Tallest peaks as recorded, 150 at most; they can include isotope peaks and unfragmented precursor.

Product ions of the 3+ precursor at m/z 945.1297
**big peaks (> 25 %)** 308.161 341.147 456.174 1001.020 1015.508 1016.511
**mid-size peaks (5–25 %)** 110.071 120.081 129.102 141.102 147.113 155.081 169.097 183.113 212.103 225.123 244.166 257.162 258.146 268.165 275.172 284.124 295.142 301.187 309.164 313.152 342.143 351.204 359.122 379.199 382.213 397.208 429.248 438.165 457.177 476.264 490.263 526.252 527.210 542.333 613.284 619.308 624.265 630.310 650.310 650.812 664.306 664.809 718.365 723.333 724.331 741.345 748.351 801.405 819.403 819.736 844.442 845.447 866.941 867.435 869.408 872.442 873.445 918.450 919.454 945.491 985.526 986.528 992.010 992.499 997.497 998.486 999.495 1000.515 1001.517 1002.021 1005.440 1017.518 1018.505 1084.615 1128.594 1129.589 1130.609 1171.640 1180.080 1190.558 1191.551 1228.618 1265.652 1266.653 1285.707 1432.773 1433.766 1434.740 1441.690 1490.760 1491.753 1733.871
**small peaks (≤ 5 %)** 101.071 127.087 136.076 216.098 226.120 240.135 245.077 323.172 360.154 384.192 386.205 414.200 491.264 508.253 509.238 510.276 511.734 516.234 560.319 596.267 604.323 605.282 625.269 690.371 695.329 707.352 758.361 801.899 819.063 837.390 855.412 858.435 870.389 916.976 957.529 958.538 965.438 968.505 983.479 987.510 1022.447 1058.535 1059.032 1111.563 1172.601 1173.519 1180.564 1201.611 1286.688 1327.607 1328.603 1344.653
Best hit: [-17.0265]-QVPAPGGEDPAVNQGPAHLPGLEESQQK
P(correct): 0.99
Other contenders: -
PTMs: cyclisation to pyroglutamate on the N-terminus
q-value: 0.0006
From protein: Fetuin-B (FETUB, A0A6J2CI66)
Residues: 257-284
Precursor neutral mass: 2832.367 Da
Order taken from the database: Q1-P3, P5-D9, P10-V12, N13-Q14, G15-A17, G21-L22, S25-Q26
Peaks accounted for:
1015.508,y9
456.174,int(PGGED)
1016.511,y9 M+1
308.161,b3
1001.020,y19(2+) M+1
341.147,int(PGGE)
1001.517,y19(2+) M+2
110.071,immonium H
457.177,int(PGGED) M+1
1000.515,y19(2+)
1017.518,y9 M+2
490.263,y4
1128.594,y10
212.103,int(PGG)
998.486,y9-NH3
258.146,y2-NH3
619.308,y5
1491.753,y14 M+1
1129.589,y10 M+1
275.172,y2
867.435,y16(2+) M+1
147.113,y1
1002.021,y19(2+) M+3
183.113,a2
129.102,y1-H2O
997.497,y9-H2O
918.450,y8
1265.652,y11
379.199,b4
1490.760,y14
284.124,int(DPA)
919.454,y8 M+1
992.010,y19-NH3(2+)
748.351,y6
866.941,y16(2+)
1266.653,y11 M+1
268.165,int(VPA)
257.162,y2-H2O
309.164,b3 M+1
351.204,a4
397.208,int(PGLE)
999.495,y9-NH3 M+1
613.284,int(PGLEES)
359.122,int(GGED)
526.252,int(PGLEE)
801.405,y15-NH3(2+)
382.213,int(PAVN)
386.205,y3-NH3
491.264,y4 M+1
323.172,int(PAPG)
101.071,immonium Q
509.238,int(PAPGGE)
1111.563,y10-NH3
226.120,int(APG)
508.253,y9(2+)
801.899,y15-NH3(2+) M+1

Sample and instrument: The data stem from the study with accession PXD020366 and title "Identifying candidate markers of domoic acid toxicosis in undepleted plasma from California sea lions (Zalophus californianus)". The sample originates from Zalophus californianus. Protease for the digest: trypsin. Acquisition instrument: Orbitrap Fusion Lumos.